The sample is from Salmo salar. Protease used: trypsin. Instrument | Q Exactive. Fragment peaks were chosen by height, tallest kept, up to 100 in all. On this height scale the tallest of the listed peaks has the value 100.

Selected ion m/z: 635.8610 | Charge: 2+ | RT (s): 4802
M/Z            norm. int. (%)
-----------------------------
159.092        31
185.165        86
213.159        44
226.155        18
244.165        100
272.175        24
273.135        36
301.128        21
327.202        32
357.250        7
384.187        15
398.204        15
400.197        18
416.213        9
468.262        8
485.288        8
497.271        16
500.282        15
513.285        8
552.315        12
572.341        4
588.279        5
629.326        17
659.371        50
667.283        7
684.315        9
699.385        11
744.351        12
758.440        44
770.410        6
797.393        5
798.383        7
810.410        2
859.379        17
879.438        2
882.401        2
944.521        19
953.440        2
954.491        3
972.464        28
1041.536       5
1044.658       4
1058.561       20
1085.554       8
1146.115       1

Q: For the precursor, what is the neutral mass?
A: It comes to 1269.707 Da, via (m/z − 1.00728) × 2.

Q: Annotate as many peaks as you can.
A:
Imm-W: 159.092
a2: 185.165
b2: 213.159
y2-H2O: 226.155
y2: 244.165
internal NW-CO: 273.135
internal NW: 301.128
b3: 327.202
y3: 357.250
internal NWV: 400.197
internal SNTI: 416.213
a4: 485.288
b4: 513.285
y5: 572.341
y6: 659.371
b6: 699.385
y7: 758.440
y8: 944.521
y9-NH3: 1041.536
y9: 1058.561

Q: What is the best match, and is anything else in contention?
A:
- VLNWVSNTIPK [near certain]

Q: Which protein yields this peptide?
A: C4b-binding protein alpha chain-like isoform X1 (LOC106612146, A0ABM3FA09), residues 294 to 304.

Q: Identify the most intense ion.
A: Identity of m/z 244.165: y2 - the last 2 residues (PK), charge 1+.

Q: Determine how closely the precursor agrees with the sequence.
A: The error is -0.5 ppm, given a calculated m/z of 635.8613.

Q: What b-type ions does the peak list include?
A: b2, b3, b4 and b6.